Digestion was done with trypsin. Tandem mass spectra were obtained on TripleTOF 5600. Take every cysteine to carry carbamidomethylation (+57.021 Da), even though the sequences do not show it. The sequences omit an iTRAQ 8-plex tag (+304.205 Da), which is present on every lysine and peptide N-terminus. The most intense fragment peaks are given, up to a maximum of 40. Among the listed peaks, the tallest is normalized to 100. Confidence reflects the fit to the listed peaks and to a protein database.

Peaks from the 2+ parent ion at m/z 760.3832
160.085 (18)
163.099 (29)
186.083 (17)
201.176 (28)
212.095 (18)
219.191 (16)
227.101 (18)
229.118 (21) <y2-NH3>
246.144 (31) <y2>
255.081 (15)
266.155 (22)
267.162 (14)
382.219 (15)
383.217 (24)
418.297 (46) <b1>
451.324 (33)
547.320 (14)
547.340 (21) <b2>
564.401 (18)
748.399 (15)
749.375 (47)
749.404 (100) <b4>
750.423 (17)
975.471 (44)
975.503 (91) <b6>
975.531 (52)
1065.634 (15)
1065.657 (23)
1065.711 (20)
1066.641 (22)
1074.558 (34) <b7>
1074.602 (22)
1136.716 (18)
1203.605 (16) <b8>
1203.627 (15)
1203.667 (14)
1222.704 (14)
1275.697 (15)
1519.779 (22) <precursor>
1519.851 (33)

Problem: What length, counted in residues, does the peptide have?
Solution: The peptide is 11 residues long.

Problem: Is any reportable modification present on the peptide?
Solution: No.

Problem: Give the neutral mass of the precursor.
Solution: It comes to 1518.752 Da, via (m/z − 1.00728) × 2.

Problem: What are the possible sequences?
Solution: IESDPEVEANI
Certainty: 0.99

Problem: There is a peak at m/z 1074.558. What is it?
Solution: m/z 1074.558 is labelled b7, which refers to the first 7 residues (IESDPEV), charge 1+.

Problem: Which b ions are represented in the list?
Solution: b1, b2, b4, b6, b7 and b8.

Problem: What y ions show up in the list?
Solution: y2.